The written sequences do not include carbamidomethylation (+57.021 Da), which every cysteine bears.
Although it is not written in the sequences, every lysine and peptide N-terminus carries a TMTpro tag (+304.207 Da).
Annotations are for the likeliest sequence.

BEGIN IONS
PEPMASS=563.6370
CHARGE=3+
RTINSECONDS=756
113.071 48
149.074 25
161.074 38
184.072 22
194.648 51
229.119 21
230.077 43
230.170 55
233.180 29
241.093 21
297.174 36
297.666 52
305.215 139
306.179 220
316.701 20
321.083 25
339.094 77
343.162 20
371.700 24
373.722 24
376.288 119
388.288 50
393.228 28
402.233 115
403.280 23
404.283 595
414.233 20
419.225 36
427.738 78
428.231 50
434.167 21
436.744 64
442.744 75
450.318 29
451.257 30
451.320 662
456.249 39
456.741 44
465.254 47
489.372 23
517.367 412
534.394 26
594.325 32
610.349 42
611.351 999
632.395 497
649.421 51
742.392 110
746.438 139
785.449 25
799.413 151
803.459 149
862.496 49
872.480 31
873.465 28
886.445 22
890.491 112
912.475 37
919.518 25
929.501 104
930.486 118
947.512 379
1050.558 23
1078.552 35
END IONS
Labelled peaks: 229.119 -> internal ID | 230.077 -> internal DN | 297.666 -> y2-17(2+) | 305.215 -> whole tag | 306.179 -> y2(2+) | 343.162 -> internal IDN | 371.700 -> y3(2+) | 376.288 -> a1 | 404.283 -> b1 | 451.320 -> y1 | 489.372 -> a2 | 517.367 -> b2 | 594.325 -> y2-17 | 611.351 -> y2 | 632.395 -> b3 | 742.392 -> y3 | 746.438 -> b4 | 785.449 -> b5-18 | 799.413 -> y4 | 803.459 -> b5 | 862.496 -> a6 | 872.480 -> b6-18 | 873.465 -> b6-17 | 886.445 -> y5 | 890.491 -> b6 | 919.518 -> a7 | 929.501 -> b7-18 | 930.486 -> b7-17 | 947.512 -> b7 | 1050.558 -> a8 | 1078.552 -> b8
Candidate peptides:
1. VIDNGSGMCK [99%]
Mods: only the fixed ones; Explained intensity: 80%; Backbone bonds with an ion: 9 of 9; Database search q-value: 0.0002; From protein: Actin, cytoplasmic 2 (Actg1, P63260); Protein's organism: Mus musculus; Order not fixed by the main ion series: none

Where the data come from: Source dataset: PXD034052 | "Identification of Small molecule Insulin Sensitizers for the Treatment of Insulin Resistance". The sample originates from Mus musculus. Experimental condition: multiplex: pooled TMTpro-16plex channels of mixed experimental conditions. Protease: trypsin. Data were collected with HCD fragmentation on Orbitrap Eclipse.